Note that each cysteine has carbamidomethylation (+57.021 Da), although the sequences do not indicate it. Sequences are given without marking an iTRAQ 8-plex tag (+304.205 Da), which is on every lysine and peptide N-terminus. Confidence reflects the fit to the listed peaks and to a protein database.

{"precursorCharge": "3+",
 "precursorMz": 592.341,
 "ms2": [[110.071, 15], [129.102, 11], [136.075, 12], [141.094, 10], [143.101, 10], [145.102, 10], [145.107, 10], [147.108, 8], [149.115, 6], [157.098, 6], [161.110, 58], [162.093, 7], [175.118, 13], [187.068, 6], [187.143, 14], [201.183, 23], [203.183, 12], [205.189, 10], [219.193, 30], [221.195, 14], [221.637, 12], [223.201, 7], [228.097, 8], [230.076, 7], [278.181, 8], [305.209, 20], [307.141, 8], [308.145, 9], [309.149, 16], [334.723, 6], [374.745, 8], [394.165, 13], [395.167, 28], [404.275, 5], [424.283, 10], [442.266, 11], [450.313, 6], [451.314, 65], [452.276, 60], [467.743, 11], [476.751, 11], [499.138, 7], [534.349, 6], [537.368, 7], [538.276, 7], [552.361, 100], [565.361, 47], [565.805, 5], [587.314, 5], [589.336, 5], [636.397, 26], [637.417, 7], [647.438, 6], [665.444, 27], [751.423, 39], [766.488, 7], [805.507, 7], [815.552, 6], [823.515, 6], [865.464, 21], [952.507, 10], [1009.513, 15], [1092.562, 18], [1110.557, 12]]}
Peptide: FLADNSGTLTK, 99%
Chemical formula: C65[13C]14H131N19[15N]2O24
Calculated monoisotopic mass: 1774.0086 Da
Share of listed intensity explained: 51%
Bond coverage: 10 of 10
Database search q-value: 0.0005
Protein: Redoxin domain-containing protein (PTTT1_LOCUS50200, A0A8J9TMU1)
Position in protein: 15-25
Organism: Phaeodactylum tricornutum
Marked peaks: y2+ = 552.361; y1+ = 451.314; b1+ = 452.276; b2+ = 565.361; b4+ = 751.423; y3+ = 665.444; b3+ = 636.397; b5+ = 865.464; tag ion = 305.209; b8-H2O+ = 1092.562; b7+ = 1009.513; b8+ = 1110.557; a1+ = 424.283; y4-H2O++ = 374.745; a2+ = 537.368; y4+ = 766.488; internal DN = 230.076; y5-H2O+ = 805.507; y5+ = 823.515; y2-H2O+ = 534.349; y3-H2O+ = 647.438; internal AD = 187.068

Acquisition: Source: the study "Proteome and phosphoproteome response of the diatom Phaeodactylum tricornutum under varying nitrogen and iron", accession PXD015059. Taxonomy: Phaeodactylum tricornutum. The sample: material: cells. The sample was digested using trypsin. Note that the instrument was LTQ Orbitrap Velos.